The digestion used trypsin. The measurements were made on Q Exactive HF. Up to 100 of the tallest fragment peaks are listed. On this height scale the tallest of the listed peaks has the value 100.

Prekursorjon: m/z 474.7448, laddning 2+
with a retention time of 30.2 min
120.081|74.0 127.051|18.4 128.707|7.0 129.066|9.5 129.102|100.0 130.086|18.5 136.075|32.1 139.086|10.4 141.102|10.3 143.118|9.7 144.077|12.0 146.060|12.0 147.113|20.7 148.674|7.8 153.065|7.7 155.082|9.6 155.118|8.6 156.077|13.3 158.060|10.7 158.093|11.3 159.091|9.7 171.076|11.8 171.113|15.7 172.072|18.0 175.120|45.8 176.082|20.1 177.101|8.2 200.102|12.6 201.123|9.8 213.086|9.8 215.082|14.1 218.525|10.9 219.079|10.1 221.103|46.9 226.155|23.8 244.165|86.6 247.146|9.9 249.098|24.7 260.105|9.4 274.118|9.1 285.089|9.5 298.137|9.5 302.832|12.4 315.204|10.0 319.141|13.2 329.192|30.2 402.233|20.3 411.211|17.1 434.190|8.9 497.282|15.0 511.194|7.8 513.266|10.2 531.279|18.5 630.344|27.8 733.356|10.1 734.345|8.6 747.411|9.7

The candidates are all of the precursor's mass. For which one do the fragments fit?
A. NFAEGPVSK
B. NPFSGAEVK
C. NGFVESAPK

Option C.

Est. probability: 0.99
Matched peaks: 147.113: y1 | 244.165: y2 | 315.204: y3 | 402.233: y4 | 531.279: y5 | 630.344: y6 | 172.072: b2 | 319.141: b3 | 129.102: y1-H2O | 130.086: y1-NH3 | 226.155: y2-H2O | 513.266: y5-H2O | 144.077: a2 | 120.081: imm(F)